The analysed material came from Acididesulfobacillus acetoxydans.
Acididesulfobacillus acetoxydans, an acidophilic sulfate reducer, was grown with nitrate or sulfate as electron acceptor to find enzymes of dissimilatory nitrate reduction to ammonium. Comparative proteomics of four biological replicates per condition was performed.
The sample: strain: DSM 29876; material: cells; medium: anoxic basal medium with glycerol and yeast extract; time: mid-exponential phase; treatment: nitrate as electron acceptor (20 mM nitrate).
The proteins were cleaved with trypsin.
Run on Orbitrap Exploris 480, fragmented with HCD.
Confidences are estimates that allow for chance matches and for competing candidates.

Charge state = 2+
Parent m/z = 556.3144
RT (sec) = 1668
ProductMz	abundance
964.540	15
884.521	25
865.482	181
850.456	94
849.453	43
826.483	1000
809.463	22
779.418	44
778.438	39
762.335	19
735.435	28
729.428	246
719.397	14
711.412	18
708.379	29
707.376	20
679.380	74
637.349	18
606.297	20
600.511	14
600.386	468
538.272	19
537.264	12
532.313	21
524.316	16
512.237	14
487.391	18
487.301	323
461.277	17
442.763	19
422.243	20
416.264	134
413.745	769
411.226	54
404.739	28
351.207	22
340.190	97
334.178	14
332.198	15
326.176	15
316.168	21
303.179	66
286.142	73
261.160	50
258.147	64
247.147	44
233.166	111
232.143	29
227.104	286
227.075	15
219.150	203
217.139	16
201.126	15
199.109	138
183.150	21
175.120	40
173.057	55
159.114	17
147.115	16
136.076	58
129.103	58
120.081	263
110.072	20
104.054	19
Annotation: 175.120 y1, 232.143 y2, 303.179 y3, 416.264 y4, 487.301 y5, 600.386 y6, 729.428 y7, 826.483 y8, 413.745 y8^2, 173.057 b2, 286.142 b3, 512.237 b5, 711.412 y7-H2O, 809.463 y8-NH3, 404.739 y8-H2O^2, 461.277 y9-H2O^2, 258.147 a3, 199.109 int(PE-CO), 227.104 int(PE), 340.190 int(LPE), 411.226 int(PEIA)
Proposed sequence: DGLPEIALAGR (confidence 99%)
Mods: none
Formula: C48H82N14O16
Calculated mass: 1110.6033 Da
Error: +9.8 ppm
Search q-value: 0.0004
Protein's organism: Acididesulfobacillus acetoxydans
Precursor neutral mass: 1110.614 Da
Residues whose order the peaks leave open: D1-G2
Probable co-eluting peptide: FLAAAVDAFGK, charge 2, m/z 555.31; its peaks: 147.115 y1, 261.160 b2, 332.198 b3, 351.207 y3, 422.243 y4, 707.376 y7, 849.453 y9